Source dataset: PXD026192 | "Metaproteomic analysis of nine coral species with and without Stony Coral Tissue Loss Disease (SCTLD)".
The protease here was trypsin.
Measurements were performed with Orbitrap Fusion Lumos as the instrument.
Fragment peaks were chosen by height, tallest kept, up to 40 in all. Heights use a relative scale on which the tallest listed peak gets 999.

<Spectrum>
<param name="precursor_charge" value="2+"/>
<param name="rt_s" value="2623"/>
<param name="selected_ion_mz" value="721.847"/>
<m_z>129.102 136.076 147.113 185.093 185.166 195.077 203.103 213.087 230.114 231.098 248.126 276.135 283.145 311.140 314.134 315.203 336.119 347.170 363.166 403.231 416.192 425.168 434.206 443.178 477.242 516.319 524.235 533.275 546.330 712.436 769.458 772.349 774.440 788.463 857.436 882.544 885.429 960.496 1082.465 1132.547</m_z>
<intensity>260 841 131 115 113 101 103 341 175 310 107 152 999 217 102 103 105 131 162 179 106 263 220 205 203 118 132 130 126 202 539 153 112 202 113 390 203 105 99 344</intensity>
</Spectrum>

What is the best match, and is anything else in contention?
FYGDADLDKGIQT, 99%

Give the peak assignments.
imm. Y (136.076), y2-H2O (230.114), y2-NH3 (231.098), y2 (248.126), a2 (283.145), b2 (311.140), int(YGD) (336.119), y5 (546.330), y7 (774.440), y9 (960.496), b10 (1082.465), y11 (1132.547)

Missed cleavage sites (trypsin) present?
After K9; 1 in total.

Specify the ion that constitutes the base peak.
The ion a2 gives the peak at m/z 283.145; it corresponds to the first 2 residues (FY), charge 1+, minus CO.

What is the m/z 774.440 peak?
m/z 774.440 is due to y7, that is, the last 7 residues (LDKGIQT), charge 1+.

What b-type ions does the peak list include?
b2 and b10.